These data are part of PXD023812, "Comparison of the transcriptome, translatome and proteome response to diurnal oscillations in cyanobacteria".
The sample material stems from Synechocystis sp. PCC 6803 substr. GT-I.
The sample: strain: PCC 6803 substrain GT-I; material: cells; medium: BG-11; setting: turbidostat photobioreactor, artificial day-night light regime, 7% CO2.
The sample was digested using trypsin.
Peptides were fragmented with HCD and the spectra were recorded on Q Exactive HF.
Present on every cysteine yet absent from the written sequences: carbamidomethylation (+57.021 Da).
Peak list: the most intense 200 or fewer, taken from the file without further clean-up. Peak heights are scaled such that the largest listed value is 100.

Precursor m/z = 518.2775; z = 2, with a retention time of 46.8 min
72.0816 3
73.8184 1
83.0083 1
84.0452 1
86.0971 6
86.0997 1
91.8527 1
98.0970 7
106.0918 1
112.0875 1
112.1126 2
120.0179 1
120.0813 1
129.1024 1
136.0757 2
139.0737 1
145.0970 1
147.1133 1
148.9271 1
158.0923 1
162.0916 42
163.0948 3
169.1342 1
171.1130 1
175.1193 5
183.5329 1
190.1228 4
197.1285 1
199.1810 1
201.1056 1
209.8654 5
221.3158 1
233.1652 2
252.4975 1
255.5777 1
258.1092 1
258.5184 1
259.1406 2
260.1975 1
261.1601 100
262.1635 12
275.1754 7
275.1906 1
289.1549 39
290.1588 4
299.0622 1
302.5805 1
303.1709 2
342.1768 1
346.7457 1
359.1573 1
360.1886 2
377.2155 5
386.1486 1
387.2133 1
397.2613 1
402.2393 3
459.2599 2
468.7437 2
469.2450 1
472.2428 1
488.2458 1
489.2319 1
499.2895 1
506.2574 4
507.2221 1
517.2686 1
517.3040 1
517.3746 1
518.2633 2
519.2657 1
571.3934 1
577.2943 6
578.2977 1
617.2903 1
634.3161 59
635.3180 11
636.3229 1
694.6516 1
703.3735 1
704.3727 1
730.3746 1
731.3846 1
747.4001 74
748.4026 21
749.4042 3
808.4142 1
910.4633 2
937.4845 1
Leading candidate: (+26.02)-VYLGAETTR (85%)
Calculated monoisotopic mass: 1034.5397 Da | Intensity explained: 81% | Cleavages seen: 7 of 8 | Protein: Photosystem I iron-sulfur center (psaC, P32422) | Species: Synechocystis sp. | Neutral mass: 1034.540 Da
Peak annotations: [(72.0816, "V immonium"), (84.0452, "E-H2O immonium"), (86.0971, "L/I immonium"), (98.0970, "a1+"), (112.0875, "R-NH3 immonium"), (136.0757, "Y immonium"), (158.0923, "y1-NH3+"), (171.1130, "LG internal"), (175.1193, "y1+"), (258.1092, "GAE internal"), (259.1406, "y2-NH3+"), (261.1601, "a2+"), (262.1635, "a2+ isotope"), (289.1549, "b2+"), (290.1588, "b2+ isotope"), (359.1573, "GAET internal"), (360.1886, "y3-NH3+"), (377.2155, "y3+"), (402.2393, "b3+"), (459.2599, "b4+"), (488.2458, "y4-H2O+"), (489.2319, "y4-NH3+"), (506.2574, "y4+"), (577.2943, "y5+"), (578.2977, "y5+ isotope"), (617.2903, "y6-NH3+"), (634.3161, "y6+"), (635.3180, "y6+ isotope"), (636.3229, "y6+ 2nd isotope"), (730.3746, "y7-NH3+"), (731.3846, "y7-NH3+ isotope"), (747.4001, "y7+"), (748.4026, "y7+ isotope"), (749.4042, "y7+ 2nd isotope"), (910.4633, "y8+")]